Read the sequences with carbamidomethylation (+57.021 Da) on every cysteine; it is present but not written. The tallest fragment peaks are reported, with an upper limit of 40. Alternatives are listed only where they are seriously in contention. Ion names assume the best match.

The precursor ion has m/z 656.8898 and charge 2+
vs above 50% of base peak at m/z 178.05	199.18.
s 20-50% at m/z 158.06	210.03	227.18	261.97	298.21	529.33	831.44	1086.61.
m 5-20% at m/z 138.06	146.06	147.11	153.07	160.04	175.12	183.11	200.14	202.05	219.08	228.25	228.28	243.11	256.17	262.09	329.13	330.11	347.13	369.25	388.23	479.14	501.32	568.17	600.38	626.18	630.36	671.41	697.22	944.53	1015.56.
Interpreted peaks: 147.11 y1, 529.33 y5, 600.38 y6, 671.41 y7, 831.44 y8, 944.53 y9, 1015.56 y10, 1086.61 y11, 227.18 b2, 298.21 b3, 369.25 b4, 199.18 a2, 256.17 internal IAA
Matches:
* LIAAICAAPTALK - confident, 99%
Theoretical neutral mass: 1311.7584 Da
Error: +5.0 ppm
Cleavages seen: 8 of 12
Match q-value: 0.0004

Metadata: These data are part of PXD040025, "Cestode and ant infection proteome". Sample origin: Temnothorax nylanderi. Protease for the digest: trypsin. Instrument: Q Exactive HF; fragmentation: HCD.